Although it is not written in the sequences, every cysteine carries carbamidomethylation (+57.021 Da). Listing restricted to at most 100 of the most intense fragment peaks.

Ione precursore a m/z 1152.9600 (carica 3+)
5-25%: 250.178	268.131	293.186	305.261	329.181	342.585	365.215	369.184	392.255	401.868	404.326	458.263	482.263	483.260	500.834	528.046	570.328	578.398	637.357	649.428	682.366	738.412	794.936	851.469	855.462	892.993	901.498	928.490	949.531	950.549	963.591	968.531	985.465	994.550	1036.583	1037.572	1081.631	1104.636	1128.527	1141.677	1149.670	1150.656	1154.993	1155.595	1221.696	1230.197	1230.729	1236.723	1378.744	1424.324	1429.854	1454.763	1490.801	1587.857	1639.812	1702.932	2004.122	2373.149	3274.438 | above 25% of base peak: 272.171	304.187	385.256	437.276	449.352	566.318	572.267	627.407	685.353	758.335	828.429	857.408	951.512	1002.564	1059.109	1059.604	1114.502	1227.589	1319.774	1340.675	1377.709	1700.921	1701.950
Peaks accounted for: 304.187 y3 +TAL, 627.407 y6 +PLL, 1036.583 y10, 1149.670 y11 +L, 1319.774 y13 +GI, 2004.122 y20, 1002.564 y20++, 1059.109 y21++ +L, 1236.723 y24++ +ELI, 758.335 b6, 857.408 b7 +V, 985.465 b8 +Q, 1114.502 b9 +E, 1227.589 b10 +L, 1340.675 b11 +I, 1701.950 y17-NH3, 851.469 y17-NH3++, 572.267 int PSTTGQ, 1059.604 y21++ isotope
Putative peptide: VVWDEEVQELILPSTTGQLGILSNHAPLLTAL (prob. 90%)
Theoretical neutral mass: 3455.8552 Da
Mass error: +0.9 ppm
Cleavages seen: 12 of 31
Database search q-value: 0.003
Species: Synechocystis sp.
Cleavage: one end was not made by the enzyme
Order not shown by the fragments: V1-E6, P13-L19, G20-I21, S23-A26, P27-L29, T30-L32

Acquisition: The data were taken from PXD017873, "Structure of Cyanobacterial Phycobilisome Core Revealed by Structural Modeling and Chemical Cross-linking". organism=Synechocystis sp. PCC 6803 substr. GT-S. Sample conditions: treatment: BS3 chemical cross-linking. Protein digestion was performed with trypsin. Run on Q Exactive HF.